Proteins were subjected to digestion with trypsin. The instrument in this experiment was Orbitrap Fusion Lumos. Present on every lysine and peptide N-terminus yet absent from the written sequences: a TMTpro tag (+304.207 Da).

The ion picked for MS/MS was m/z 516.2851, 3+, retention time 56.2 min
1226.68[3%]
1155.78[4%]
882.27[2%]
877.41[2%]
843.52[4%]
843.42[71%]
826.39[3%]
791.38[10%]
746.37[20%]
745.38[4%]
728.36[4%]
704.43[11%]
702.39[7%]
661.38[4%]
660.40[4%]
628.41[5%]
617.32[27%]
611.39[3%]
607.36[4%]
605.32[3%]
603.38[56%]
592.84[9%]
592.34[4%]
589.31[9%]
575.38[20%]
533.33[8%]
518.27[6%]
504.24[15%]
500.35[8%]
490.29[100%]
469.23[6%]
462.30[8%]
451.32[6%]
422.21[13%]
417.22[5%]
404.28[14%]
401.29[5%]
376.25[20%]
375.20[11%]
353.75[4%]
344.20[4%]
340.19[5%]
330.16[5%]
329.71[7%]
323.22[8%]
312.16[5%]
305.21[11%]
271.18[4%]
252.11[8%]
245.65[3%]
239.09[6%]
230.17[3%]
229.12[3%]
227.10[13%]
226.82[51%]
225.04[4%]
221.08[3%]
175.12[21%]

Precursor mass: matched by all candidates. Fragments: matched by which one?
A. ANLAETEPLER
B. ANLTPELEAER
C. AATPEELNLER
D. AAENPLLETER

The answer is ANLTPELEAER, option B. Per candidate, the matched b and y ions number 4 for A, 11 for B, 2 for C and 2 for D.

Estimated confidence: very strong, 99%
Fragment assignments:
490.29: b2
843.42: y7
603.38: b3
617.32: y5
175.12: y1
575.38: a3
746.37: y6
376.25: b1
504.24: y4
422.21: y7(2+)
227.10: PE internal
305.21: tag ion
704.43: b4
375.20: y3
462.30: a2
469.23: PELE internal
340.19: PEL internal
728.36: y6-H2O
826.39: y7-NH3